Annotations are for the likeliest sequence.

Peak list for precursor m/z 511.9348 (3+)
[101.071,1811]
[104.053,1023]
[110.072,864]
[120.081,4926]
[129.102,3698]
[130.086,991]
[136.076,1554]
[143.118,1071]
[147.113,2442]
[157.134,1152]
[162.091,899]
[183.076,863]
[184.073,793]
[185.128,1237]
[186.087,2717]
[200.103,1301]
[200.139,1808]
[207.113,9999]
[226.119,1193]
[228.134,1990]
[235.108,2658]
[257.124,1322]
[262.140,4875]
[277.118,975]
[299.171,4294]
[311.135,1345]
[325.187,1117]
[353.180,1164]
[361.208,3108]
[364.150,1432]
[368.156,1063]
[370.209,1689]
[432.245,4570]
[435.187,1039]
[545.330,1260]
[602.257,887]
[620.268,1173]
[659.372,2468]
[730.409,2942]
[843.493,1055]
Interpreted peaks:
147.113,y1
262.140,y2
361.208,y3
432.245,y4
545.330,y5
659.372,y6
730.409,y7
843.493,y8
235.108,b2
364.150,b3
435.187,b4
620.268,b6
129.102,y1-18
130.086,y1-17
602.257,b6-18
207.113,a2
157.134,internal-AL-28
185.128,internal-AL
186.087,internal-QG
200.103,internal-AQ
200.139,internal-NI-28
228.134,internal-NI
257.124,internal-AQG
277.118,internal-FE
299.171,internal-LAN
370.209,internal-QGAL
101.071,imm(Q)
120.081,imm(F)
Peptide candidates:
- SFEAQGALANIAVDK | 99%
Mods: none
Precursor error: -0.6 ppm
Bond coverage: 12 of 14
Protein: HLA class II histocompatibility antigen, DR alpha chain (HLA-DRA, P01903)
Organism: Homo sapiens
Observed mass: 1532.783 Da

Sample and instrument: The sample was sourced from Homo sapiens. Sample details: strain: EBV-transformed B-lymphoblastoid cell line; material: cells; medium: RPMI with 10% fetal calf serum; extract: HLA-DQ bound peptides, anti-DQ affinity purification and acid elution; method: nano-LC C18, Q Exactive data-dependent acquisition, positive mode. Ions fragmented via HCD.